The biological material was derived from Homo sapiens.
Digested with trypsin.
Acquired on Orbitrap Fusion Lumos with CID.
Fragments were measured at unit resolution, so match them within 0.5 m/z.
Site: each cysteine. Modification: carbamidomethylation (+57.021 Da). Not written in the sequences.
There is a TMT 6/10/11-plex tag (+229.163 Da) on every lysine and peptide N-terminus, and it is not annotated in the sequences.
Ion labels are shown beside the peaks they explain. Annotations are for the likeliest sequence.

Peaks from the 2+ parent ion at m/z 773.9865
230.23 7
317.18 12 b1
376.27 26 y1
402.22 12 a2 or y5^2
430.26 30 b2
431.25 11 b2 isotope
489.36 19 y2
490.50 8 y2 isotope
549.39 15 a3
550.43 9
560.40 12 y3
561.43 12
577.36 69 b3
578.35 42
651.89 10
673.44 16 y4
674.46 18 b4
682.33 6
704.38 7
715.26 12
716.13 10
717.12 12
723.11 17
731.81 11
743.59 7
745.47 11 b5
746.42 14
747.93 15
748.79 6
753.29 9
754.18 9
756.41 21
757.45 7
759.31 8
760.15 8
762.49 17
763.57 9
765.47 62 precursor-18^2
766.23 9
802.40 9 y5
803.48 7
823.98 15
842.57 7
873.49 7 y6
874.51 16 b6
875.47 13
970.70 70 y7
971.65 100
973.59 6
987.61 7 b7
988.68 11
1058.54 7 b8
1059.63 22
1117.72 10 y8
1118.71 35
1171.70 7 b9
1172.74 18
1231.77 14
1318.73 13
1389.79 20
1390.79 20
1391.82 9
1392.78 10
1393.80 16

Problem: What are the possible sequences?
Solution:
  SLFPAELALK, probability 99%

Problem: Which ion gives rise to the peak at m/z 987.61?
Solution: m/z: 987.61 | Ion: b7 | Description: the first 7 residues (SLFPAEL), charge 1+

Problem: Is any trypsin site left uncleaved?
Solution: Zero.

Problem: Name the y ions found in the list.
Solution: y1, y2, y3, y4, y5, y6, y7 and y8.